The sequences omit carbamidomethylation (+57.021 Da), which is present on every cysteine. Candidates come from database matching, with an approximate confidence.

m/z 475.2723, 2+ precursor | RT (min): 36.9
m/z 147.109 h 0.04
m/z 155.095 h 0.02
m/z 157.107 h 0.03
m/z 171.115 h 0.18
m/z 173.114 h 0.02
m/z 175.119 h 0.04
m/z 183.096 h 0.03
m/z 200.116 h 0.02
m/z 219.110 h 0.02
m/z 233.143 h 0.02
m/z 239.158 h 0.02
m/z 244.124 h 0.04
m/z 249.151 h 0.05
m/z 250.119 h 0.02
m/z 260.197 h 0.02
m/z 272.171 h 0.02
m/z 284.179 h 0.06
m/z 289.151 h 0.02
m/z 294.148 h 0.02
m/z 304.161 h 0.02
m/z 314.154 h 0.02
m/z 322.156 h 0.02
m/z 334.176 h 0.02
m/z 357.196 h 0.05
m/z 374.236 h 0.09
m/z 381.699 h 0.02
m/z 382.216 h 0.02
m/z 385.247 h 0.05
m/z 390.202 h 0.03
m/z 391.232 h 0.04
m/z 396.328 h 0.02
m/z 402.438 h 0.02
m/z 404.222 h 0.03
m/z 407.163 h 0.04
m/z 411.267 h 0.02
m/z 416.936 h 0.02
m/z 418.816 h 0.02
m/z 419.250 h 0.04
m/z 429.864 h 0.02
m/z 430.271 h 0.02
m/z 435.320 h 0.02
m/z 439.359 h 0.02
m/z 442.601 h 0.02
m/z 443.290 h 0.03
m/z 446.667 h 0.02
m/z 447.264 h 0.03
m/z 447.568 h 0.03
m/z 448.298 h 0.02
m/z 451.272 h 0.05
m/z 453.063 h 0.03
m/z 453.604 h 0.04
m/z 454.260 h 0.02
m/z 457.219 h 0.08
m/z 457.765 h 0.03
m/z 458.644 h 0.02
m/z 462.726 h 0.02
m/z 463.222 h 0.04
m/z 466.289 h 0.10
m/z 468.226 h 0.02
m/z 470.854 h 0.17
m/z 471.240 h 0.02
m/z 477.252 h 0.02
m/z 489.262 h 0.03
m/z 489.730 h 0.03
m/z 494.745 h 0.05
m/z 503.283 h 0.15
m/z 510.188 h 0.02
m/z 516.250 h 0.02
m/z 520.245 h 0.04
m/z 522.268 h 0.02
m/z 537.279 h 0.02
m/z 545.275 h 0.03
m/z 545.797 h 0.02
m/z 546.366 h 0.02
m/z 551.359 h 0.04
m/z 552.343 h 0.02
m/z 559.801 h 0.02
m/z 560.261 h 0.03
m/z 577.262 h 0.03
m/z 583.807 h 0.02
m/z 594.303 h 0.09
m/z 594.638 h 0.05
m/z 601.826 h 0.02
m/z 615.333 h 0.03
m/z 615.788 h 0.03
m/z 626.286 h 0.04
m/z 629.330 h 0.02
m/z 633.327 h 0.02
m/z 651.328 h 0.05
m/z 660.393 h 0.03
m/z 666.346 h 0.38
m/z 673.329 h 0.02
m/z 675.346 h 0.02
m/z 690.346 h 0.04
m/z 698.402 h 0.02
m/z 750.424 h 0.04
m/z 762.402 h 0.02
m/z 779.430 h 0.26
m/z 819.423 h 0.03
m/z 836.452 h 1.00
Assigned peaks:
260.197  y2
374.236  y3
503.283  y4
666.346  y5
779.430  y6
836.452  y7
171.115  b2
447.264  b4
690.346  b6
762.402  y6-NH3
819.423  y7-NH3
334.176  internal GLY
463.222  internal GLYE
ID: IGLYENLK
Confidence: secure, 99%
Modified residues: none
Calculated mass: 948.5280 Da
Share of listed intensity explained: 45%
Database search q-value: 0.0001
Protein's organism: Toxoplasma gondii
Residues whose order the peaks leave open: L7-K8

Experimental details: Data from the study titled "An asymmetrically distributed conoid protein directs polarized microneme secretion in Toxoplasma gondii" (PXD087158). The sample is from Toxoplasma gondii ME49. Sample conditions: extract: streptavidin enrichment of biotinylated proteins, in-gel tryptic digest. Protease used: trypsin.